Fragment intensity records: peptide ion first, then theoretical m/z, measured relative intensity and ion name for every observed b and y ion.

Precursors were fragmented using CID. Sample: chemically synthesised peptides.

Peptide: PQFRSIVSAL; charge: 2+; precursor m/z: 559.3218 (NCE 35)
(203.139, 105)(y(2)) (226.119, 137)(b(2))
(290.171, 147)(y(3)) (308.664, 32)(b(5)(2+))
(365.206, 147)(b(6)(2+)) (373.187, 42)(b(3))
(389.239, 116)(y(4)) (414.740, 558)(b(7)(2+))
(446.766, 32)(y(8)(2+)) (458.256, 516)(b(8)(2+))
(493.775, 769)(b(9)(2+)) (502.324, 53)(y(5))
(510.795, 53)(y(9)(2+)) (529.288, 179)(b(4))
(589.356, 21)(y(6)) (616.320, 74)(b(5))
(729.404, 379)(b(6)) (745.457, 74)(y(7))
(828.473, 1000)(b(7)) (892.525, 379)(y(8))
(915.505, 326)(b(8)) (986.542, 189)(b(9))
(1020.584, 53)(y(9))

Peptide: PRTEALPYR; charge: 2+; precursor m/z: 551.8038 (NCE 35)
(175.119, 220)(y(1)) (242.629, 10)(b(4)(2+))
(254.161, 240)(b(2)) (278.148, 70)(b(5)(2+))
(310.182, 10)(y(5)(2+)) (334.690, 10)(b(6)(2+))
(338.182, 50)(y(2)) (355.209, 60)(b(3))
(374.703, 20)(y(6)(2+)) (383.216, 90)(b(7)(2+))
(425.227, 20)(y(7)(2+)) (435.235, 340)(y(3))
(464.748, 20)(b(8)(2+)) (484.251, 380)(b(4))
(503.277, 230)(y(8)(2+)) (555.289, 80)(b(5))
(619.356, 680)(y(5)) (668.373, 1000)(b(6))
(748.399, 210)(y(6)) (765.425, 30)(b(7))
(849.446, 850)(y(7)) (928.489, 510)(b(8))

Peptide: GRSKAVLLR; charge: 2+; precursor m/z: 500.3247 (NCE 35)
(175.119, 784)(y(1)) (214.130, 216)(b(2))
(215.132, 59)(b(4)(2+)) (286.200, 59)(y(5)(2+))
(288.203, 412)(y(2)) (300.185, 59)(b(6)(2+))
(301.162, 98)(b(3)) (350.247, 98)(y(6)(2+))
(356.727, 255)(b(7)(2+)) (393.763, 118)(y(7)(2+))
(401.287, 196)(y(3)) (413.269, 333)(b(8)(2+))
(429.257, 118)(b(4)) (471.814, 412)(y(8)(2+))
(571.393, 471)(y(5)) (599.362, 274)(b(6))
(699.488, 392)(y(6)) (712.446, 333)(b(7))
(786.520, 882)(y(7)) (825.531, 1000)(b(8))

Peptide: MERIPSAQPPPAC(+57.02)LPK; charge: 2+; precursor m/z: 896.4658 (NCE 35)
(357.250, 30)(y(3)) (417.191, 70)(b(3))
(517.280, 30)(y(4)) (530.276, 60)(b(4))
(539.789, 20)(y(10)(2+)) (554.284, 40)(b(10)(2+))
(583.305, 10)(y(11)(2+)) (588.317, 20)(y(5))
(627.328, 10)(b(5)) (638.329, 30)(b(12)(2+))
(685.370, 60)(y(6)) (714.360, 30)(b(6))
(718.345, 90)(b(13)(2+)) (766.424, 120)(y(14)(2+))
(774.887, 150)(b(14)(2+)) (782.423, 130)(y(7))
(785.397, 90)(b(7)) (823.413, 50)(b(15)(2+))
(830.946, 20)(y(15)(2+)) (879.476, 800)(y(8))
(913.456, 1000)(b(8)) (1010.509, 110)(b(9))
(1078.571, 20)(y(10)) (1107.562, 50)(b(10))
(1165.603, 20)(y(11)) (1204.614, 20)(b(11))
(1262.656, 150)(y(12)) (1275.651, 80)(b(12))
(1375.740, 30)(y(13)) (1435.682, 60)(b(13))
(1531.841, 10)(y(14)) (1548.766, 470)(b(14))